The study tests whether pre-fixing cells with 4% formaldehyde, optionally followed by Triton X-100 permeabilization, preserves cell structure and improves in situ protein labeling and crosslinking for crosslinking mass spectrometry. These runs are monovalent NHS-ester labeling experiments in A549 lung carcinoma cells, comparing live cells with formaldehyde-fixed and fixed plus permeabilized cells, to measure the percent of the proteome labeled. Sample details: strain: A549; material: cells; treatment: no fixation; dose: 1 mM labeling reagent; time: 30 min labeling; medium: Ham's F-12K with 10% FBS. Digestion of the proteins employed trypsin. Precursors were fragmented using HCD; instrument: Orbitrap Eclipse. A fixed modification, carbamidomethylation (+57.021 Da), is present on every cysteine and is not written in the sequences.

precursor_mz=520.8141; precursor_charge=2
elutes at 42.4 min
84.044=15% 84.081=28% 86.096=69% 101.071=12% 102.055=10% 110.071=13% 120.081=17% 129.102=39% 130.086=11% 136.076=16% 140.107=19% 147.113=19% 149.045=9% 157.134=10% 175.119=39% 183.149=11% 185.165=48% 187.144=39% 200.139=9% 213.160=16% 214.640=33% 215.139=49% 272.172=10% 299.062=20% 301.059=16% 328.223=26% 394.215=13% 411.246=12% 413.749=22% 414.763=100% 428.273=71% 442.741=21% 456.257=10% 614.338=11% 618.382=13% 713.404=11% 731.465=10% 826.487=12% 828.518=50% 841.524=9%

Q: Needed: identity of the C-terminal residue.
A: Arginine, written R.

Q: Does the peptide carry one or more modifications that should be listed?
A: Modifications to report: none.

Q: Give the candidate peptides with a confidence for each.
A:
#1 TLLVADPRR, probability 0.99

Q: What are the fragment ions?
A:
L/I immonium 86.096
y1 175.119
a2 187.144
b2 215.139
b3 328.223
y3-NH3 411.246
y7²⁺ 413.749
y3 428.273
y5 614.338
y6 713.404
y7 826.487